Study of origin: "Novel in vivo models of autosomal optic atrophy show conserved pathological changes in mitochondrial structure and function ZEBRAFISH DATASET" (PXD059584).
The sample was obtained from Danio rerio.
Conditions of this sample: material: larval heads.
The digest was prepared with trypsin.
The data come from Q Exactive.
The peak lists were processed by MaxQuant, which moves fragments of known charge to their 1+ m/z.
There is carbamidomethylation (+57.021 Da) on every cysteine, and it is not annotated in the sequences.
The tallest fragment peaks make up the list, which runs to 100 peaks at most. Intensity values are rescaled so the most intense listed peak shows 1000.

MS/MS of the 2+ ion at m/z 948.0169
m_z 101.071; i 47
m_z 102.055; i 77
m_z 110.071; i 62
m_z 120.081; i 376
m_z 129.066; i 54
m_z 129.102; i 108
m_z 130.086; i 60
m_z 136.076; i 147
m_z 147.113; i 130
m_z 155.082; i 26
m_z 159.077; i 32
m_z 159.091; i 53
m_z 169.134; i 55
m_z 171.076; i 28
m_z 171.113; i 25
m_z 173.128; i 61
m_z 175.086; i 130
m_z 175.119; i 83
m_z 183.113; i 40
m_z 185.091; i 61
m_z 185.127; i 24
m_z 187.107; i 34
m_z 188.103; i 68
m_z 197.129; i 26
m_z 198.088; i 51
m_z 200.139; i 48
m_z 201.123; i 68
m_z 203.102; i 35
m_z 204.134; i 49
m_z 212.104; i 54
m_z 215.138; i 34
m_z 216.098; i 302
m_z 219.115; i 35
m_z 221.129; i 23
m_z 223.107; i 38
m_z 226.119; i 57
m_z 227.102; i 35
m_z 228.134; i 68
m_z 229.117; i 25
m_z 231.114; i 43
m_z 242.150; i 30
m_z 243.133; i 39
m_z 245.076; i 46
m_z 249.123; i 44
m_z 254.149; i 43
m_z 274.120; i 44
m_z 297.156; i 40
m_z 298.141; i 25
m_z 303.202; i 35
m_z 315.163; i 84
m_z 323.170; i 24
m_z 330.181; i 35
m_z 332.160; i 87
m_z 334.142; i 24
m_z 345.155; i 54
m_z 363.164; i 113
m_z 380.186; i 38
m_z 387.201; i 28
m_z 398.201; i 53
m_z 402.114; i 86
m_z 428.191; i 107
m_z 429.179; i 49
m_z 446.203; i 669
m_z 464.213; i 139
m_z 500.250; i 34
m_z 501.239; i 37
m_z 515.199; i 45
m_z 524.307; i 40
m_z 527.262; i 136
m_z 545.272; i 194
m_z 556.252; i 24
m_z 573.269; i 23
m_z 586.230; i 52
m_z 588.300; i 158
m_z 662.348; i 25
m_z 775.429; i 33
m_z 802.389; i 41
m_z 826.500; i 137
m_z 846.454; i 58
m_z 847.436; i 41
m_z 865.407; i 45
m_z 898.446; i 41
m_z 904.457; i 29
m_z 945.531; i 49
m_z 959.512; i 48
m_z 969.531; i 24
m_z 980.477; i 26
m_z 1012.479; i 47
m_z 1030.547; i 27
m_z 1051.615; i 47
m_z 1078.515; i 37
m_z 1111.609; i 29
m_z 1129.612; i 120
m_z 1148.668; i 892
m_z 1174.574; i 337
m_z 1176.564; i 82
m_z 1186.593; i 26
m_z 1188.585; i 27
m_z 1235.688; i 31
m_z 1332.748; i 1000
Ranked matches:
* NTFTVPSPPGAPEILAVGK - 99%
Explained intensity: 63%
Neutral mass: 1894.019 Da
Order taken from the database: N1-T2, P9-A11, P12-A16
Labelled peaks:
| m/z | ion |
|---|---|
| 101.071 | internal GA-CO |
| 102.055 | immonium E |
| 120.081 | immonium F |
| 129.066 | internal GA |
| 129.102 | y1-H2O |
| 130.086 | y1-NH3 |
| 147.113 | y1 |
| 155.082 | internal PG |
| 169.134 | internal VP-CO |
| 171.113 | internal AV |
| 173.128 | internal TV-CO |
| 183.113 | internal TV-H2O |
| 185.091 | internal PS |
| 185.127 | internal LA |
| 187.107 | y2-NH3 |
| 188.103 | a2 |
| 197.129 | internal VP |
| 198.088 | b2-H2O |
| 201.123 | internal TV |
| 204.134 | y2 |
| 215.138 | internal EI-CO |
| 216.098 | b2 |
| 221.129 | internal TF-CO |
| 226.119 | internal PGA |
| 227.102 | internal PE |
| 228.134 | internal AVG |
| 231.114 | internal TF-H2O |
| 243.133 | internal EI |
| 249.123 | internal TF |
| 298.141 | internal APE |
| 303.202 | y3 |
| 323.170 | internal PPGA |
| 345.155 | b3-H2O |
| 363.164 | b3 |
| 446.203 | b4-H2O |
| 464.213 | b4 |
| 524.307 | internal PEILA |
| 545.272 | b5-H2O |
| 826.500 | y8 |
| 980.477 | b10-H2O |
| 1051.615 | y11 |
| 1148.668 | y12 |
| 1235.688 | y13 |
| 1332.748 | y14 |